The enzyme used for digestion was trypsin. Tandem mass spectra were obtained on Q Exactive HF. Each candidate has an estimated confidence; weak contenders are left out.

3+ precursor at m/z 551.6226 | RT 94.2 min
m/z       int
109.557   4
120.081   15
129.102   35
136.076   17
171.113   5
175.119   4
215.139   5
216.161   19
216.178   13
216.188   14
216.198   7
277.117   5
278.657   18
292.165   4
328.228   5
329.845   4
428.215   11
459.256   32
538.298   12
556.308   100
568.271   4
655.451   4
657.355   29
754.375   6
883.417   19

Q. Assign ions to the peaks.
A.
459.256 → y4
556.308 → y5
278.657 → y5(2+)
657.355 → y6
292.165 → b2
568.271 → b4
754.375 → b6
883.417 → b7
129.102 → y1-H2O
538.298 → y5-H2O
215.139 → internal-IT
277.117 → internal-FE
120.081 → Imm-F
136.076 → Imm-Y

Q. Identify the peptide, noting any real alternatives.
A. YKFESVEITPPNTK - confident

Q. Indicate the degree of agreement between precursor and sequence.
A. The m/z should be 551.6225 in theory, so the error is +0.1 ppm.